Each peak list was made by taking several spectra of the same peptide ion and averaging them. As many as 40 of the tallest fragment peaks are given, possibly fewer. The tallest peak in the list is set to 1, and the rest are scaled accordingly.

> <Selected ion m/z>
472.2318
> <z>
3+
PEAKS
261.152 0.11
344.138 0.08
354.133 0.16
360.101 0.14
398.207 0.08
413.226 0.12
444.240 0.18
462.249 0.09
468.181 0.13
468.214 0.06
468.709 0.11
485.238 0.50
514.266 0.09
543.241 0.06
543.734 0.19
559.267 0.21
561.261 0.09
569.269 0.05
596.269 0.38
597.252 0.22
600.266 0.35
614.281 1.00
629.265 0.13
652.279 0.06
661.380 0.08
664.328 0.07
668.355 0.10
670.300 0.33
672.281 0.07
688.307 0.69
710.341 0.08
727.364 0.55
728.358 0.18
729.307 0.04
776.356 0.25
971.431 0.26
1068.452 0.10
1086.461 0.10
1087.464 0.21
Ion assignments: 261.15 (y2); 344.14 (int LDD); 354.13 (int ESH); 360.10 (int DDE); 398.21 (y3); 444.24 (b4); 468.18 (int ESHN); 468.21 (y4-NH3); 485.24 (y4); 543.73 (y9++); 559.27 (b5); 596.27 (y5-H2O); 597.25 (y5-NH3); 600.27 (y10++); 614.28 (y5); 664.33 (y11++); 670.30 (b6-H2O); 688.31 (b6); 710.34 (y6-NH3); 727.36 (y6); 728.36 (y6 isotope); 971.43 (y8); 1068.45 (y9-H2O); 1086.46 (y9)
Best hit: SKLDDEIESHNK
Reliability: high
Alternative assignments: none found
Molecular formula: C58H95N17O24; Calculated monoisotopic mass: 1413.6736 Da; Intensity explained: 80%; Order not shown by the fragments: N11-K12

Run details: organism=Zea mays. Ions fragmented via CID.